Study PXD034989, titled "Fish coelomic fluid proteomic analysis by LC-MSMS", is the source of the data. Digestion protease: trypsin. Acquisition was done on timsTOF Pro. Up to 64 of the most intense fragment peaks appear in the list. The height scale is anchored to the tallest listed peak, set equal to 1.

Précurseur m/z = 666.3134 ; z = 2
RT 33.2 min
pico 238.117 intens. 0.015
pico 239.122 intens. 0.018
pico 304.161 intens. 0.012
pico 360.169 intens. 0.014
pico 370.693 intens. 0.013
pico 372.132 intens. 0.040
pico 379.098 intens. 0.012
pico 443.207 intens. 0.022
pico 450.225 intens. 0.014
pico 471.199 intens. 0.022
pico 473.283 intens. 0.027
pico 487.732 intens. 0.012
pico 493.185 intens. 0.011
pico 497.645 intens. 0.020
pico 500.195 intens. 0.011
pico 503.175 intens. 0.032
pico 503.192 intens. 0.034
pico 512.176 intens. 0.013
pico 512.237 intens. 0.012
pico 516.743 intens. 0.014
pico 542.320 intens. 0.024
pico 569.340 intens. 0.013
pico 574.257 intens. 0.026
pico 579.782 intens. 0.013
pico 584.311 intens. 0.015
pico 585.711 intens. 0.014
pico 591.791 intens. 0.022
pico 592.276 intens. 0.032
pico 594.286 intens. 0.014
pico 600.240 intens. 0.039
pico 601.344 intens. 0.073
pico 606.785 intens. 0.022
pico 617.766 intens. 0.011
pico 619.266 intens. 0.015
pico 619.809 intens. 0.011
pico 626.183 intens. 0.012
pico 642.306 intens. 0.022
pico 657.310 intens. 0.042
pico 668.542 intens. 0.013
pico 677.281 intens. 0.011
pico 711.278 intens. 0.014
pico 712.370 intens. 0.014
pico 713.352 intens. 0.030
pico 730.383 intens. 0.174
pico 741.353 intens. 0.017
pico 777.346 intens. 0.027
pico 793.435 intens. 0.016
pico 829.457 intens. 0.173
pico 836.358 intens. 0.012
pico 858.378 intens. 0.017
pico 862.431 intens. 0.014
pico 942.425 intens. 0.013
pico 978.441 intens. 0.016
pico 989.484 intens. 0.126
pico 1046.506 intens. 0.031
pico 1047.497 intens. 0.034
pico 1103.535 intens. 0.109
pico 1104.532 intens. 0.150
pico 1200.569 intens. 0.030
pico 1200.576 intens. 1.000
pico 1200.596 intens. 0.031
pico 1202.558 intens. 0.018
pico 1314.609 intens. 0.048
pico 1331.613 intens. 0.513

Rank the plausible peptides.
  MPGGC(cam)VEQNLAR: confident

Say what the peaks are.
internal PGGC(cam)	372.132
internal PGGC(cam)V	471.199
y4	473.283
b5	503.175
y5-NH3	584.311
y11-H2O++	591.791
y11-NH3++	592.276
y5	601.344
precursor-H2O++	657.310
y6-H2O	712.370
y6-NH3	713.352
y6	730.383
y7	829.457
y8	989.484
y9	1046.506
y10	1103.535
y11	1200.576
precursor	1331.613

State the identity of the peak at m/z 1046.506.
m/z 1046.506 is due to y9, that is, the last 9 residues (GCVEQNLAR), charge 1+.